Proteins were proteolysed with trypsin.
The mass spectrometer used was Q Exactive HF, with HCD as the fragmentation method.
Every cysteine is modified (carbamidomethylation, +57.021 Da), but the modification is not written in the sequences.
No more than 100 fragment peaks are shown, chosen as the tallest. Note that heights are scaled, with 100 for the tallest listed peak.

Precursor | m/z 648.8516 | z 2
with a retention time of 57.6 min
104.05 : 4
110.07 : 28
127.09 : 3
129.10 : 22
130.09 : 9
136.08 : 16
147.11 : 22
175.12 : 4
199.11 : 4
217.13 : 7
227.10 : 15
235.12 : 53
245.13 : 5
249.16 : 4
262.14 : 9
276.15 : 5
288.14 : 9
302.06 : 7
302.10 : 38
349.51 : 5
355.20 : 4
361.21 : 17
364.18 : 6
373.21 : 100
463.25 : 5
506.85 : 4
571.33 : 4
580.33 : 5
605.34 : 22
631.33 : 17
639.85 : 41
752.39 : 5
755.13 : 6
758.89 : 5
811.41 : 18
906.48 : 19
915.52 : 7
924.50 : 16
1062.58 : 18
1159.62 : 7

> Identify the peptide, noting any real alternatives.
HPFTSAGIIPEK (0.99)

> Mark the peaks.
147.11	y1 +K
276.15	y2 +E
373.21	y3 +P
915.52	y9
1062.58	y10 +F
1159.62	y11 +P
580.33	y11^2+
235.12	b2 +HP
811.41	b8
924.50	b9 +I
129.10	y1-H2O
130.09	y1-NH3
355.20	y3-H2O
364.18	b3-H2O
906.48	b9-H2O
639.85	p-H2O^2+
199.11	internal PE-CO
217.13	internal PF-CO
227.10	internal PE
245.13	internal PF
110.07	immonium H

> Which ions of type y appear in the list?
y1, y2, y3, y9, y10 and y11.

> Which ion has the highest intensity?
The signal at m/z 373.21 corresponds to y3, namely the last 3 residues (PEK), charge 1+.

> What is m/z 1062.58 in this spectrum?
m/z 1062.58 is assigned as y10, that is, the last 10 residues (FTSAGIIPEK), charge 1+.

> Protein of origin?
Beta-glucosidase (BSQ49_01115, A0A3S6QRS7, Liquorilactobacillus hordei), residues 194 to 205.